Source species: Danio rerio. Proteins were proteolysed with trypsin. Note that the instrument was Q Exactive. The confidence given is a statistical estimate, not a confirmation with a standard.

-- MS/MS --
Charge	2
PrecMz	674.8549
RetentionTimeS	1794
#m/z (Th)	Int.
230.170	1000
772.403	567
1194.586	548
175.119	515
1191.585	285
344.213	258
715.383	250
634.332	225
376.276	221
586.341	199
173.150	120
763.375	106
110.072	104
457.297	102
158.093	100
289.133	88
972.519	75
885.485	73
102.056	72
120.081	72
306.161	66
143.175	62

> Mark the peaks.
| m/z | ion |
|---|---|
| 175.119 | y1+ |
| 306.161 | y2+ |
| 634.332 | y6+ |
| 763.375 | y7+ |
| 344.213 | b1+ |
| 457.297 | b2+ |
| 586.341 | b3+ |
| 715.383 | b4+ |
| 772.403 | b5+ |
| 885.485 | b6+ |
| 972.519 | b7+ |
| 158.093 | y1-NH3+ |
| 289.133 | y2-NH3+ |
| 102.056 | imm(E) |
| 230.170 | intact tag |

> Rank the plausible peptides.
1. (tmt)-NLEEGISAMR (prob. 99%)

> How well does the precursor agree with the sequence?
That is an error of -5.0 ppm, since the calculated m/z is 674.8582.

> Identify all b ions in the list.
b1, b2, b3, b4, b5, b6 and b7.